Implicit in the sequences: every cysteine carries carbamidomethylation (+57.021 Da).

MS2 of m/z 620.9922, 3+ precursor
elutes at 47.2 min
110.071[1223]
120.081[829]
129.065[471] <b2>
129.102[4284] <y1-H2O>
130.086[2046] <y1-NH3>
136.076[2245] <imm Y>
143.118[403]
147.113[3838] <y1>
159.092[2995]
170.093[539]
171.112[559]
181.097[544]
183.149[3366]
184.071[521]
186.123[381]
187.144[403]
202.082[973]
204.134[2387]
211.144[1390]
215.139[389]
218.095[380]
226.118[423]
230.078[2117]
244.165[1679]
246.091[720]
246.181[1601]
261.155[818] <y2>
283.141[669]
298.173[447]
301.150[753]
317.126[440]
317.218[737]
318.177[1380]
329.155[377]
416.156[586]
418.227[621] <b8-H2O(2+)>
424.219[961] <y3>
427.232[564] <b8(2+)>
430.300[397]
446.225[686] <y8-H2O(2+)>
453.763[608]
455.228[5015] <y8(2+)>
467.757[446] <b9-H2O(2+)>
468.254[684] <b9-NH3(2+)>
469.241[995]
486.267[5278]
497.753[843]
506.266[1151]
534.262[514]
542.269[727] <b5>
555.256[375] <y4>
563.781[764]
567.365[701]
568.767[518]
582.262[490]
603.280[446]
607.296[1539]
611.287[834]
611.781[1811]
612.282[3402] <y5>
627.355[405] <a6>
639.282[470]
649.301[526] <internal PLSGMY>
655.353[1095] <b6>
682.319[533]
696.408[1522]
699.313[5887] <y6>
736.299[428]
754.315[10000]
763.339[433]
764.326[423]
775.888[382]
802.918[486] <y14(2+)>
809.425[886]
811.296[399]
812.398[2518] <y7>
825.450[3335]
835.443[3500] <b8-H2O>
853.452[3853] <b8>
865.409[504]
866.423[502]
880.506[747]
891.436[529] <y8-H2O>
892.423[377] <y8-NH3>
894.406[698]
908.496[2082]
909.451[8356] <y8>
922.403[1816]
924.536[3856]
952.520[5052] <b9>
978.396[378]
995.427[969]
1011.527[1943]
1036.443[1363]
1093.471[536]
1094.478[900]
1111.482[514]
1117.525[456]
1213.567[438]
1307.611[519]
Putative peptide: GAQERLPTVPLSGMYNK (99%)
Formula: C81H133N23O25S
Calculated monoisotopic mass: 1859.9564 Da
Precursor mass error: -0.9 ppm
Cleavages seen: 13 of 16
Precursor neutral mass: 1859.955 Da

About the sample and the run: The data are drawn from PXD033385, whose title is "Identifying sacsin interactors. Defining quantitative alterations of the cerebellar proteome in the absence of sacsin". Organisms in this study: Homo sapiens and Mus musculus. Sample details: strain: C57BL/6; material: cerebellum; genotype: Sacs knockout; extract: whole tissue lysate (8 M urea); method: Orbitrap Exploris 480. Peptides were produced with trypsin as the protease. Which fragmentation method? HCD.